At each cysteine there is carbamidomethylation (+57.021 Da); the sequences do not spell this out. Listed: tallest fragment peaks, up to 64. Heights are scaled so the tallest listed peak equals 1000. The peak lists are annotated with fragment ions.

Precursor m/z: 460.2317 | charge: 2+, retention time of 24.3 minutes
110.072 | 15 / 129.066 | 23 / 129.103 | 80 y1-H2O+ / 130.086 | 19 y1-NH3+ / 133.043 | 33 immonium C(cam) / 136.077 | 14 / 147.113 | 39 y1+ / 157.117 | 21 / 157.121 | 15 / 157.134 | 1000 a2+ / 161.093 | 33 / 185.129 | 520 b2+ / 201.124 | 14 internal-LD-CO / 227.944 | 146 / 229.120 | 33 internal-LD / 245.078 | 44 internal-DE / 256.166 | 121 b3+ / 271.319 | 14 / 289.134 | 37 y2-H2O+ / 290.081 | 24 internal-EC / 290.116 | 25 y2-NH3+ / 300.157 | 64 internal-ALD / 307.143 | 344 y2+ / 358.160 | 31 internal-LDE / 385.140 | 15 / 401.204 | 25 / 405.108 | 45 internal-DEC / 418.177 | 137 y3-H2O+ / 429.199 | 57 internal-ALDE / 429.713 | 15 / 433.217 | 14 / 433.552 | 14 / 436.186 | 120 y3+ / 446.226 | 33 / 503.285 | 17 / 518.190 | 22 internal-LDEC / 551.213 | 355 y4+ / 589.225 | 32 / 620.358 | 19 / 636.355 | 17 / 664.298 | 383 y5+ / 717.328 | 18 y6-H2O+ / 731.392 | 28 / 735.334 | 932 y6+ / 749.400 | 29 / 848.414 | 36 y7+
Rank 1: ALALDECK
Probability correct: 99%
Modifications: only the fixed ones
Chemical formula: C38H66N10O14S
Calculated monoisotopic mass: 918.4481 Da
Bonds covered: 7 of 7
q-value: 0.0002
Taxon: Heterocephalus glaber
Measured neutral mass: 918.449 Da
Stretches of unproven order: none

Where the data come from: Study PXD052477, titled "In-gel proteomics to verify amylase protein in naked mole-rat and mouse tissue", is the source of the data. Species in the dataset: Mus musculus and Heterocephalus glaber. Sample conditions: extract: in-gel tryptic digest. The digest was prepared with trypsin. Fragmentation was carried out by HCD, with Orbitrap Exploris 480 as the instrument.